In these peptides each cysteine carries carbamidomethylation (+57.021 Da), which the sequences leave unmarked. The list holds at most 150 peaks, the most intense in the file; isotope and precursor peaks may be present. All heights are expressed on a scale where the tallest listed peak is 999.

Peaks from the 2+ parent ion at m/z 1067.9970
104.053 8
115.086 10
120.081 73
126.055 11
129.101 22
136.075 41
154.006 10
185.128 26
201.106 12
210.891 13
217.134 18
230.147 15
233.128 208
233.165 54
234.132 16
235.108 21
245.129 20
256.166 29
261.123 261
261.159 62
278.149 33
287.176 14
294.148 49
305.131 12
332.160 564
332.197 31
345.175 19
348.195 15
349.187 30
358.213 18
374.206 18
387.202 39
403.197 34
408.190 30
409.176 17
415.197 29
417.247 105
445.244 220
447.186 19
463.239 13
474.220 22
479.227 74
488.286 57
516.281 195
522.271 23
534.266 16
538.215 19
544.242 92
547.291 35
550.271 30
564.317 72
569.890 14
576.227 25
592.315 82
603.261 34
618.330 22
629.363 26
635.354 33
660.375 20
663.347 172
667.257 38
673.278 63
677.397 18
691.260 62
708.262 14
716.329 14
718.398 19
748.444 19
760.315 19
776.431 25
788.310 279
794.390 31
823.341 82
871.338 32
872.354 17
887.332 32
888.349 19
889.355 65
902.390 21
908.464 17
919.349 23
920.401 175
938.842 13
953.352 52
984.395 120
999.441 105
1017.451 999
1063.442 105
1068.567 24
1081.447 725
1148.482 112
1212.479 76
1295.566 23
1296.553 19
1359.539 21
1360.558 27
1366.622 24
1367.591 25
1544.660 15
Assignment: LFPYALAFMPPGYEEDM[Oxidation]K
Estimated confidence: 0.98
Precursor mass error: +0.1 ppm; Matched intensity: 68%; Backbone bonds with an ion: 12 of 17
Annotation:
| m/z | ion |
|---|---|
| 294.148 | y2 |
| 409.176 | y3 |
| 538.215 | y4 |
| 667.257 | y5 |
| 887.332 | y7 |
| 984.395 | y8 |
| 1081.447 | y9 |
| 1212.479 | y10 |
| 1359.539 | y11 |
| 261.159 | b2 |
| 358.213 | b3 |
| 592.315 | b5 |
| 776.431 | b7 |
| 129.101 | y1-18 |
| 230.147 | y2-64 |
| 345.175 | y3-64 |
| 474.220 | y4-64 |
| 603.261 | y5-64 |
| 823.341 | y7-64 |
| 920.401 | y8-64 |
| 1017.451 | y9-64 |
| 1063.442 | y9-18 |
| 1148.482 | y10-64 |
| 233.165 | a2 |
| 564.317 | a5 |
| 256.166 | internal ALA |
| 332.160 | internal PYA |
| 332.197 | internal LAF |
| 408.190 | internal FPY |
| 415.197 | internal PPGY |
| 445.244 | internal PYAL |
| 447.186 | internal PGYE |
| 479.227 | internal FPYA |
| 516.281 | internal PYALA |
| 544.242 | internal PPGYE |
| 576.227 | internal PGYEE |
| 663.347 | internal PYALAF |
| 673.278 | internal PPGYEE |
| 104.053 | imm. M |
| 120.081 | imm. F |
| 136.075 | imm. Y |

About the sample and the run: The sample: material: cells. The peptides result from digestion with trypsin. The mass spectrometer used for acquisition was Orbitrap Fusion Lumos.